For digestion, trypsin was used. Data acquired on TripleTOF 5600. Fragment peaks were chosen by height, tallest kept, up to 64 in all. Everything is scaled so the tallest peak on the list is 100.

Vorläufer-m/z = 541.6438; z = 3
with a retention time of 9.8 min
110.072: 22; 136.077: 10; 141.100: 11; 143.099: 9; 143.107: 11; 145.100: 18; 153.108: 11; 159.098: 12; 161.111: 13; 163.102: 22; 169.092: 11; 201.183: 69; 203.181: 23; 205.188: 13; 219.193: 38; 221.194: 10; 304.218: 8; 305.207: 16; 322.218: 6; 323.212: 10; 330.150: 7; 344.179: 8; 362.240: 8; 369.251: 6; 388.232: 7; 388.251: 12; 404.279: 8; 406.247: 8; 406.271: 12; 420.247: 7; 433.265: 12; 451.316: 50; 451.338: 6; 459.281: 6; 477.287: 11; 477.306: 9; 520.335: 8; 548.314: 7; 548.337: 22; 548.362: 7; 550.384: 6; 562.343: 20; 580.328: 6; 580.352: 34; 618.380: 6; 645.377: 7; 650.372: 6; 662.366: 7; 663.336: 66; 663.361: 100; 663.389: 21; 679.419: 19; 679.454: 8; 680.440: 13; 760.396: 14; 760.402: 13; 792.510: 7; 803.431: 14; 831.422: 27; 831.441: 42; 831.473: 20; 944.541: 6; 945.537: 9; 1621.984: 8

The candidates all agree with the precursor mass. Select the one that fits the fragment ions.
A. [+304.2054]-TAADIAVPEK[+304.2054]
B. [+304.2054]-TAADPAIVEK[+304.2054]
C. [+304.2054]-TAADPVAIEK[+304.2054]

Selected: B, [+304.2054]-TAADPAIVEK[+304.2054]. Matched b and y ions: 5 for A, 10 for B and 6 for C.

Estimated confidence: high
Assigned peaks:
- 388.251: y4-NH3++
- 451.316: y1
- 459.281: b2-H2O
- 477.306: b2
- 520.335: a3
- 548.337: b3
- 562.343: y2-H2O
- 580.352: y2
- 663.361: b4
- 679.419: y3
- 760.402: b5
- 792.510: y4
- 831.441: b6
- 944.541: b7